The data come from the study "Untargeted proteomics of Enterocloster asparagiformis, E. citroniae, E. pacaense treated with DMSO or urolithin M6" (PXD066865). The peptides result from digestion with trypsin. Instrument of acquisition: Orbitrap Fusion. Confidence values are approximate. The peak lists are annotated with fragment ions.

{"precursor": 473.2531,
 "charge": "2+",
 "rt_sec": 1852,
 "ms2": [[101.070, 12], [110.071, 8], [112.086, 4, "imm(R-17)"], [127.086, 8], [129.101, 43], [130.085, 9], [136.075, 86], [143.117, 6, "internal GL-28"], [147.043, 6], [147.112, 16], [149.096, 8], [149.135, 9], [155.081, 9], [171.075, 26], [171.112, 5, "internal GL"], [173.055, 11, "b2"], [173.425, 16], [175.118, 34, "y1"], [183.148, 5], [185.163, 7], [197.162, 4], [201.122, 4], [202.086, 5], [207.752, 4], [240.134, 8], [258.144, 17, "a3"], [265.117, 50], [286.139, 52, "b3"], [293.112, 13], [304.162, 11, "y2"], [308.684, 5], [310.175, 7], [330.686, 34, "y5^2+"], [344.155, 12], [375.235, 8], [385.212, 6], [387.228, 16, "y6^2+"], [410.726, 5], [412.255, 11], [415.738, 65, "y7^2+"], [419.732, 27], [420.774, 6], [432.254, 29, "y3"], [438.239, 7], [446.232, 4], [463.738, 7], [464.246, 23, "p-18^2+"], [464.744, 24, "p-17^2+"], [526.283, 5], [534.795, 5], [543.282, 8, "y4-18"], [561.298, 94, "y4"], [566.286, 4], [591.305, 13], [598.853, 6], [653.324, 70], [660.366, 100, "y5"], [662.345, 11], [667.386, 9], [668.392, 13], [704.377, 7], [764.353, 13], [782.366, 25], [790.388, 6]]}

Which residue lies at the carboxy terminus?
The residue is arginine (R).

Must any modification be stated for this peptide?
No reportable modification.

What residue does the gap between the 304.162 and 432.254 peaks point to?
The spacing of 128.092 matches lysine (K), whose residue mass is 128.095.

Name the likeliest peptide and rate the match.
1. DGLVEKER - secure

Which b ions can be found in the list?
b2 and b3.

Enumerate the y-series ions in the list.
y1, y2, y3, y4, y5, y6 and y7.

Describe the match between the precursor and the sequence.
The theoretical m/z is 473.2536, which gives an error of -1.1 ppm.